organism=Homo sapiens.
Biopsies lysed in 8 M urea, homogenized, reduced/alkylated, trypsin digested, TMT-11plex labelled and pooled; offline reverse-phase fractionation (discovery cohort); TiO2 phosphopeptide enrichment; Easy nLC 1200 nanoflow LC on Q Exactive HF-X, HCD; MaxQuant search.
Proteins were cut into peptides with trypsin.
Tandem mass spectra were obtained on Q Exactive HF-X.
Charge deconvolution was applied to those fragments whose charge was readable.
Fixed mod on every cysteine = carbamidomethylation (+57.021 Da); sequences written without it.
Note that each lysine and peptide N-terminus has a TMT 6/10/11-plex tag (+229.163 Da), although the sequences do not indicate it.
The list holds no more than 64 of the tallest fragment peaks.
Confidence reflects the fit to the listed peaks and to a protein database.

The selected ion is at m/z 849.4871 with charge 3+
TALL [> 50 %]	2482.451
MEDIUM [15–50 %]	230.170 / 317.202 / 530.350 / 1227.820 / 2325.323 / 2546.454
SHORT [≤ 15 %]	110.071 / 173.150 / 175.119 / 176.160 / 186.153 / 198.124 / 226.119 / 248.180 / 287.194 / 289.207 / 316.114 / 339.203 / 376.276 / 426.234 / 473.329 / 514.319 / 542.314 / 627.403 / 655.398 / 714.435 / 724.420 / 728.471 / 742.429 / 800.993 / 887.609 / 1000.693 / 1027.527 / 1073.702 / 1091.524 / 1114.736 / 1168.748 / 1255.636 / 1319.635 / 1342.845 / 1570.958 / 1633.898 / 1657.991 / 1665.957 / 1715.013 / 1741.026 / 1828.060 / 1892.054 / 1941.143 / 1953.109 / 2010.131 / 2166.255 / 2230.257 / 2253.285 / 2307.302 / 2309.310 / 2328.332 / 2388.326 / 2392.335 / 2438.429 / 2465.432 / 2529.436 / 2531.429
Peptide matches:
#1 SPQISM[+15.9949]SDIDLNLKGPK, probability 99%
Bonds covered: 15 of 16
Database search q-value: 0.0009
From protein: Neuroblast differentiation-associated protein AHNAK (AHNAK, Q09666)
Taxon: Homo sapiens
Observed mass: 2545.439 Da
Residues whose order the peaks leave open: P2-Q3
Marked peaks: 230.170: whole tag | 1227.820: y7 | 317.202: b1 | 530.350: y3 | 2546.454: parent | 887.609: y4 | 2166.255: y16-CH4SO | 1114.736: y6 | 473.329: y2 | 542.314: b3 | 1828.060: y13-CH4SO | 655.398: b4 | 289.207: a1 | 1000.693: y5 | 376.276: y1 | 1255.636: b10-CH4SO | 1342.845: y8 | 728.471: y9²⁺ | 1953.109: b14-CH4SO | 1027.527: b8-CH4SO | 627.403: a4 | 1570.958: y10 | 742.429: b5 | 1741.026: y12-CH4SO | 2010.131: b15-CH4SO | 1657.991: y11 | 1941.143: y14-CH4SO | 339.203: internal PQI | 714.435: a5 | 514.319: a3 | 2230.257: y16 | 1091.524: b8 | 1892.054: y13 | 1319.635: b10 | 724.420: b5-H2O | 426.234: internal PQIS